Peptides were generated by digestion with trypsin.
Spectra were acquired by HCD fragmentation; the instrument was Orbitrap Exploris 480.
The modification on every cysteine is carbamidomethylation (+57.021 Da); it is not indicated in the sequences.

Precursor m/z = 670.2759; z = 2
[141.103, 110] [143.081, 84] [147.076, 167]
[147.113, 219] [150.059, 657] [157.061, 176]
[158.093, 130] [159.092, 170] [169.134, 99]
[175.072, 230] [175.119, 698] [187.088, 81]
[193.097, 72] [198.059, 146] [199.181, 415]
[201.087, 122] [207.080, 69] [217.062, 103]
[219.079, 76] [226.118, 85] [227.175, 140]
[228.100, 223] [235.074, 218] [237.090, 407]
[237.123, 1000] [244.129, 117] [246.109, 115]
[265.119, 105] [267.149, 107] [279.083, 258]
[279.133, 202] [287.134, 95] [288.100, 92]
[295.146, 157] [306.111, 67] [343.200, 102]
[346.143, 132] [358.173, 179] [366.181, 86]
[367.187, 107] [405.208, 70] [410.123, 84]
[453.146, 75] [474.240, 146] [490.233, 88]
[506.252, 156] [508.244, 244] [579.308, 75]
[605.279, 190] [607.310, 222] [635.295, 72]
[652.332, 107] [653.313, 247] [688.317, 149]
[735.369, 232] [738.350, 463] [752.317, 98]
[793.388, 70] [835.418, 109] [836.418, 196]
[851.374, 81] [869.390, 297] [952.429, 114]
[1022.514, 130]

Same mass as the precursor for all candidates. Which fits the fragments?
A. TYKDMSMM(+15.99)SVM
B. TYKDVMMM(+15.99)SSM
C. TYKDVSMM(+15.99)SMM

Choose B, TYKDVMMM(+15.99)SSM. The b and y ion matches total 3 for A, 7 for B and 4 for C.

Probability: 99%
Peak assignments:
m/z 150.059: y1
m/z 219.079: y2-H2O
m/z 237.090: y2
m/z 237.123: a2
m/z 265.119: b2
m/z 306.111: y3-H2O
m/z 343.200: int. KDV
m/z 346.143: int. DVM
m/z 410.123: int. MMM(+15.99)
m/z 453.146: y4-H2O
m/z 474.240: int. KDVM
m/z 490.233: b4-H2O
m/z 508.244: b4
m/z 607.310: b5
m/z 738.350: b6
m/z 851.374: b7-H2O
m/z 869.390: b7
m/z 952.429: b8-CH4SO